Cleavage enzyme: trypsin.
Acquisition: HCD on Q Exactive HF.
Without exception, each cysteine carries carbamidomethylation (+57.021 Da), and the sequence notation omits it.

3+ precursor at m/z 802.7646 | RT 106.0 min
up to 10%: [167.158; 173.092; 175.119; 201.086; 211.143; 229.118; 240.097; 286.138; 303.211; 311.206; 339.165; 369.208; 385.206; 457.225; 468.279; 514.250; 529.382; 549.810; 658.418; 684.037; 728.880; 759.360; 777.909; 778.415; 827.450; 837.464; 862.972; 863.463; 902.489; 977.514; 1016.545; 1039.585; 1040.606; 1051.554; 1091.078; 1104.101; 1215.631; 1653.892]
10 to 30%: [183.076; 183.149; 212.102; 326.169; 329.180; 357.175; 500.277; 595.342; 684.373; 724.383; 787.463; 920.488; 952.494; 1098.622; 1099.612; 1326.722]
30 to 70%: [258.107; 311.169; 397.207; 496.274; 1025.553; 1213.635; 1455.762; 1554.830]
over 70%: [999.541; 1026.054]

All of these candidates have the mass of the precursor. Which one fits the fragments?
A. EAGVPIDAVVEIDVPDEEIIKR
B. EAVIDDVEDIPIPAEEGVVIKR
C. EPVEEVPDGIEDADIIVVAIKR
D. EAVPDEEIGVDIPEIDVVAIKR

A, EAGVPIDAVVEIDVPDEEIIKR.

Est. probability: 0.99
Peak labels:
a2+	173.092
y1+	175.119
b2-H2O+	183.076
PI-CO internal	183.149
b2+	201.086
PI internal	211.143
ID internal	229.118
b3-H2O+	240.097
b3+	258.107
DAV internal	286.138
y2+	303.211
PID internal	326.169
a4+	329.180
b4-H2O+	339.165
b4+	357.175
DAVV internal	385.206
PIDA internal	397.207
VEID internal	457.225
PIDAV internal	496.274
y8++	500.277
y4+	529.382
y9++	549.810
PIDAVV internal	595.342
y5+	658.418
y6+	787.463
y14++	827.450
y15++	862.972
y7+	902.489
y16++	920.488
y8+	999.541
y18-H2O++	1016.545
y18++	1025.553
y18++ isotope	1026.054
y10+	1213.635
y11+	1326.722
y12+	1455.762
y13+	1554.830
y14+	1653.892